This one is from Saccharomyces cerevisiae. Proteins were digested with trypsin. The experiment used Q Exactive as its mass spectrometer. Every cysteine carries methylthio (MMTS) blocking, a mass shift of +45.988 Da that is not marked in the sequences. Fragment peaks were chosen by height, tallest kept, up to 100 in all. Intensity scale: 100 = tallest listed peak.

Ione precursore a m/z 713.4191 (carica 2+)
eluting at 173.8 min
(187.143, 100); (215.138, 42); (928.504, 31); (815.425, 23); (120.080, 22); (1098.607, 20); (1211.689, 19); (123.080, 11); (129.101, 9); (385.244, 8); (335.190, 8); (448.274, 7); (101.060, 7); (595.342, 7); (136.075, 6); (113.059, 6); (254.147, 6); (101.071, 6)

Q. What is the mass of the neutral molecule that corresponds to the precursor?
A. 1424.824 Da, which is the difference m/z − 1.00728 multiplied by 2.

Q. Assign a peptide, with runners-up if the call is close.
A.
1. TILGIIGYFLSTK, 99%

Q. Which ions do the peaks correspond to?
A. 120.08 is F immonium; 129.10 is y1-H2O; 136.08 is Y immonium; 187.14 is a2; 215.14 is b2; 335.19 is y3; 385.24 is b4; 448.27 is y4; 595.34 is y5; 815.43 is y7; 928.50 is y8; 1098.61 is y10; 1211.69 is y11

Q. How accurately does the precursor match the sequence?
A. The error is -3.0 ppm relative to the theoretical m/z of 713.4212.

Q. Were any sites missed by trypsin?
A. Zero missed sites.